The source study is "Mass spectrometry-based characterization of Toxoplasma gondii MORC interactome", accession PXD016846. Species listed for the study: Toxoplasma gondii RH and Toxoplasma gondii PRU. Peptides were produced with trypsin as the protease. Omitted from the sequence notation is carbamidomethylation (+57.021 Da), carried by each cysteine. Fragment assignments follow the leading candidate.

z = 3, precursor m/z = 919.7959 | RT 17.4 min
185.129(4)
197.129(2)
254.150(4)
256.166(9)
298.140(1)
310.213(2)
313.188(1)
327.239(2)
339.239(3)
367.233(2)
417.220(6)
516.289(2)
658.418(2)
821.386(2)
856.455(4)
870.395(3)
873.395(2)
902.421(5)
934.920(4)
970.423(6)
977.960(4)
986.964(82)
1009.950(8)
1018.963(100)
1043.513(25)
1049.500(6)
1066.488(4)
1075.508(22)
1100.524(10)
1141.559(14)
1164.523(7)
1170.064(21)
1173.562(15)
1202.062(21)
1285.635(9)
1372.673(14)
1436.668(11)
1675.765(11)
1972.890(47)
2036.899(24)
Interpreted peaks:
y4: 417.220
y5 +V: 516.289
y10: 1049.500
y11 +D: 1164.523
y14 +SGK: 1436.668
y17(2+) +SSE: 870.395
y18(2+) +E: 934.920
y19(2+) +A: 970.423
y20 +P: 2036.899
y20(2+): 1018.963
y21(2+) +L: 1075.508
y23(2+) +PV: 1173.562
y24(2+) +G: 1202.062
b2 +LA: 185.129
b3 +A: 256.166
y11-CH4SO: 1100.524
y14-CH4SO: 1372.673
y20-CH4SO(2+): 986.964
y20-H2O(2+): 1009.950
y21-H2O(2+): 1066.488
y23-CH4SO(2+): 1141.559
PV internal: 197.129
VGP internal: 254.150
PAE internal: 298.140
PVL internal: 310.213
GPVL internal: 367.233
Likeliest peptide: LAAVGPVLPAESSESGKDEGSM[Oxidation]LVGGQR [99%]
Modified residues: oxidation on M22; Theoretical neutral mass: 2756.3651 Da; Precursor mass error: +0.3 ppm; Taxon: Toxoplasma gondii